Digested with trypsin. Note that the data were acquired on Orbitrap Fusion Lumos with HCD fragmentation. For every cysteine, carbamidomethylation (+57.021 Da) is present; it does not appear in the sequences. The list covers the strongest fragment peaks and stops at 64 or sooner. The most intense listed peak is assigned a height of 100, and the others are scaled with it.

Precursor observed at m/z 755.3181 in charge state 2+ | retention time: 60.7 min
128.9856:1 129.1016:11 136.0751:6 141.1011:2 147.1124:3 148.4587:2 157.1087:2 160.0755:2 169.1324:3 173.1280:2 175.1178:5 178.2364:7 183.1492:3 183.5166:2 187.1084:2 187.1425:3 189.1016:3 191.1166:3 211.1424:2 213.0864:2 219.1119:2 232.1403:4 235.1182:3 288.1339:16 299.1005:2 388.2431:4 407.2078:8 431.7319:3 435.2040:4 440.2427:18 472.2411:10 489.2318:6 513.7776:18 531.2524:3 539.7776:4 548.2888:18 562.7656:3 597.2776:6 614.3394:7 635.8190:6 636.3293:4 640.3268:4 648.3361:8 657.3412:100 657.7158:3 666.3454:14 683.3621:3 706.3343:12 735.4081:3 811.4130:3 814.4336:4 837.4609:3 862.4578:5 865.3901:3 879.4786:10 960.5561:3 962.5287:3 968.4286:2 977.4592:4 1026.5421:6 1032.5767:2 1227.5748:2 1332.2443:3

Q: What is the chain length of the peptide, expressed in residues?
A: 12 amino acid residues.

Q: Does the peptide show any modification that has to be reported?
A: Yes, it carries phosphorylation on S3 and phosphorylation on S7.

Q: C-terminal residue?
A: Arginine [R].

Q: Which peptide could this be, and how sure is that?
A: AFS[+79.9663]FPVS[+79.9663]PERGR
How sure: 0.99

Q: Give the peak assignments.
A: 157.1087 y1-H2O; 175.1178 y1; 191.1166 a2; 219.1119 b2; 232.1403 y2; 288.1339 b3-H3PO4; 388.2431 y3; 435.2040 b4-H3PO4; 440.2427 y8-H3PO4^2; 489.2318 y8^2; 513.7776 y9-H3PO4^2; 562.7656 y9^2; 597.2776 y10-H3PO4^2; 614.3394 y5; 683.3621 y6-H3PO4; 706.3343 precursor-H3PO4^2; 879.4786 y8-H3PO4; 977.4592 y8; 1026.5421 y9-H3PO4